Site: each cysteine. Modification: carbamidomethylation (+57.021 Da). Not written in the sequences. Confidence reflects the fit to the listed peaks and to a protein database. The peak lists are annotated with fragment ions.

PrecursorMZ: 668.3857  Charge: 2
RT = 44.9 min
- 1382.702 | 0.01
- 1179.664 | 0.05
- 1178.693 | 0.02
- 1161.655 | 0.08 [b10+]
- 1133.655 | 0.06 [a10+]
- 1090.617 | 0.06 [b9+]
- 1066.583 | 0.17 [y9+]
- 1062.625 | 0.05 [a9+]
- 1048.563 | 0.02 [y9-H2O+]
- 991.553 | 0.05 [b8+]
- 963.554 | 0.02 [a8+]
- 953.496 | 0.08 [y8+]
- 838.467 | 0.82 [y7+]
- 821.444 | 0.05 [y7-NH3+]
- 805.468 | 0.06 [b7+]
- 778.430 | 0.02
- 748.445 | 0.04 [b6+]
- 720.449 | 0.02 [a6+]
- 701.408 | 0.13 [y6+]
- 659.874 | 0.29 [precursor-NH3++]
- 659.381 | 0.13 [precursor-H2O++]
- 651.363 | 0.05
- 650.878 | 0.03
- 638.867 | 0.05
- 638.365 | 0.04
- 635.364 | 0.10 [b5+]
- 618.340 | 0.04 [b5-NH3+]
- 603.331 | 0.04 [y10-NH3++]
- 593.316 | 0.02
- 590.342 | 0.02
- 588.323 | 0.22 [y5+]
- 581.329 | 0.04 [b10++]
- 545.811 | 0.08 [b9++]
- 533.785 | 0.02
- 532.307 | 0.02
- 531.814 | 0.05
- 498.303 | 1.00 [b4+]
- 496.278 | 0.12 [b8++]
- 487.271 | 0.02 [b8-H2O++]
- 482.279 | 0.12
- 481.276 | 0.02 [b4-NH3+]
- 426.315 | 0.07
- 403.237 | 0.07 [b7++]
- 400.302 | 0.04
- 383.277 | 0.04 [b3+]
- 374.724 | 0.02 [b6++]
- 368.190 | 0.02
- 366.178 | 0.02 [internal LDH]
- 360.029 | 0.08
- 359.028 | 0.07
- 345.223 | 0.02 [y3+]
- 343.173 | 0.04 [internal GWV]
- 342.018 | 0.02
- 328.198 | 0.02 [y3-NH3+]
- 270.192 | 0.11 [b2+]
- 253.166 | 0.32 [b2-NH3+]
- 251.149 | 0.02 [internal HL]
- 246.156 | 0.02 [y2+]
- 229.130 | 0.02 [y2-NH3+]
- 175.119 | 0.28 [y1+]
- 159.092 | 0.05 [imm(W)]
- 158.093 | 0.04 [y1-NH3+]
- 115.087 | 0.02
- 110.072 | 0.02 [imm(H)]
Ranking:
- LRLDHLGWVAR - 99%
Modifications: none
Formula: C61H98N20O14
Mass error: -0.2 ppm
Share of listed intensity explained: 86%
Bond coverage: 9 of 10
Source protein: Reticulon-2 (RTN2, O75298)
Residues: 142-152
Protein's organism: Homo sapiens
Residues the ladder does not order: L1-R2

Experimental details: Sample species: Homo sapiens. Protease used: trypsin. Frag. method: HCD.